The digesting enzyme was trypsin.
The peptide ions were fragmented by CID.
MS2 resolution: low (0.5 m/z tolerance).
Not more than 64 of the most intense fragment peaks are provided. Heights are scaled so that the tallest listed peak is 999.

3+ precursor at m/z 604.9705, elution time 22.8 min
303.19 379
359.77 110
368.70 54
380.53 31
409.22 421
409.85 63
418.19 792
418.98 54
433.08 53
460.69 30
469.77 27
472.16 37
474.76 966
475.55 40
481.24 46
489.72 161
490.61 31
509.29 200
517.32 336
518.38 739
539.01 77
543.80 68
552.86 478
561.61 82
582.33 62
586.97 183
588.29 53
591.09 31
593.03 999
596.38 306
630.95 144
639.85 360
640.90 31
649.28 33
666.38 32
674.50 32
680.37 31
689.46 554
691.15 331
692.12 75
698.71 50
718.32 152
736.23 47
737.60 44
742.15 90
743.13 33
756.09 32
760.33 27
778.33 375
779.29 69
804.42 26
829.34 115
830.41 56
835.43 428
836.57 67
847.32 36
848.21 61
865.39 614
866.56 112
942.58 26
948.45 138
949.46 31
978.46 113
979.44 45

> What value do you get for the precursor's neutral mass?
1811.890 Da; that is (m/z − 1.00728) times 3.

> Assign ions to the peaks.
303.19 → y2
418.19 → y3
517.32 → y4
691.15 → y6
778.33 → y7
865.39 → y8
978.46 → y9
489.72 → y9++
649.28 → b5
835.43 → b7
948.45 → b8
474.76 → b8++
518.38 → b9++
561.61 → b10++
760.33 → y7-H2O
718.32 → b6-H2O
509.29 → b9-H2O++
552.86 → b10-H2O++
596.38 → b11-H2O++
689.46 → b13-H2O++
692.12 → y6 13C
779.29 → y7 13C
836.57 → b7 13C
866.56 → y8 13C
949.46 → b8 13C
979.44 → y9 13C

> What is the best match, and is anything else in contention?
[TMT6plex]-SGSGMSVISSSSVDQR (very high)

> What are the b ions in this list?
b5, b7, b8, b9 and b10.